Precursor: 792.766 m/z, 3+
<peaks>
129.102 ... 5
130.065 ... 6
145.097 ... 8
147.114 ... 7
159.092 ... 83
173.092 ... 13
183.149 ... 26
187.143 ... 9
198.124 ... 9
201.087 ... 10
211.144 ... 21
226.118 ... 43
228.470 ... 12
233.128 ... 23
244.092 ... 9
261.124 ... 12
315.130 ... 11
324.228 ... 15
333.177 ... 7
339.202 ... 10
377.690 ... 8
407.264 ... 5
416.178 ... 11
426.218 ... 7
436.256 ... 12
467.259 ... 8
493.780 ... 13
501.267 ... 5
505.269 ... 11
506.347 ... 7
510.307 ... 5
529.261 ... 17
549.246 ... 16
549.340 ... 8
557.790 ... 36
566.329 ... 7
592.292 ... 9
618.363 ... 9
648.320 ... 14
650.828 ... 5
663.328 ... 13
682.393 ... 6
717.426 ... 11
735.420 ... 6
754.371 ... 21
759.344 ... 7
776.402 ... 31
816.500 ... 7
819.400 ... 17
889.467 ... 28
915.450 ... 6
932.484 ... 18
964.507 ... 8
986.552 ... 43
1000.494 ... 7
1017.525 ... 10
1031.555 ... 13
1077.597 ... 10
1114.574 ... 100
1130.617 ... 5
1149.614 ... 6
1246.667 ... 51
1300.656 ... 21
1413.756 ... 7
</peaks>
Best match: AENPGGPPVLVVPYPILASGETAK
Probability correct: 99%
Modifications: none
Elemental formula: C109H174N26O33
Intensity explained: 26%
Protein: Zinc finger protein 362 (ZNF362, Q5T0B9)
Residues: 199-222
Taxon: Homo sapiens
Peak identities:
y1 147.114
y6 592.292
y7 663.328
y10 986.552
y10^2 493.780
y11 1149.614
y12 1246.667
b2 201.087
b3 315.130
b9 819.400
b10 932.484
b11 1031.555
b12 1130.617
y1-H2O 129.102
b10-NH3 915.450
a2 173.092
internal-PIL 324.228
internal-PPVL 407.264

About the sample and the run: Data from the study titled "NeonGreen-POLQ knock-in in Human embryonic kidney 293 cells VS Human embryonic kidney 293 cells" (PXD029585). The sample is from Homo sapiens. Recorded for this sample: strain: HEK-293T; material: nuclear extract; extract: mNeonGreen-Trap immunoprecipitation. The sample was digested using trypsin. Spectra were recorded on Orbitrap Exploris 480 using HCD fragmentation.